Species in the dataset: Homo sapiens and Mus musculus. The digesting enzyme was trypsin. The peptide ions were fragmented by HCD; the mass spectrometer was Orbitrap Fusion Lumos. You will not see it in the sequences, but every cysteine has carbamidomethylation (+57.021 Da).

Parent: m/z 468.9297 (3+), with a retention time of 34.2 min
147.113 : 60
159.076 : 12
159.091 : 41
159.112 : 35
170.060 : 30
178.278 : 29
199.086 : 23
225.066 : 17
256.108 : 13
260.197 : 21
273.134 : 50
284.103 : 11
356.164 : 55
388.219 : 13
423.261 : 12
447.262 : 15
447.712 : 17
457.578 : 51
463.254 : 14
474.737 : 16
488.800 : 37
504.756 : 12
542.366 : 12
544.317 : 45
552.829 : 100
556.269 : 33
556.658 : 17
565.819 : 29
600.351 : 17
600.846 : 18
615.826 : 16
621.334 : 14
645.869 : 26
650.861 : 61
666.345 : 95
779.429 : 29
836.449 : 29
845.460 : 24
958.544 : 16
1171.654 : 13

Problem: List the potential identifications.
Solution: NWQNVRALYIK (99%)

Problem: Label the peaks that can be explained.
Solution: 147.113 is y1; 159.091 is W immonium; 260.197 is y2; 273.134 is a2; 284.103 is b2-NH3; 423.261 is y3; 463.254 is prec-NH3^3; 488.800 is y8^2; 544.317 is y9-NH3^2; 552.829 is y9^2; 645.869 is y10^2

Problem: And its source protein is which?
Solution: Large ribosomal subunit protein uL1 (RPL10A, P62906, Homo sapiens), residues 197 to 207; number of other genes with the same peptide: 1.

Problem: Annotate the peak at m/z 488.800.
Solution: m/z 488.800 = y8^2; the last 8 residues (NVRALYIK), charge 2+.

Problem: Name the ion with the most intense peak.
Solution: m/z 552.829: y9^2, the last 9 residues (QNVRALYIK), charge 2+.

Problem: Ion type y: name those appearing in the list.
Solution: y1, y2, y3, y8, y9 and y10.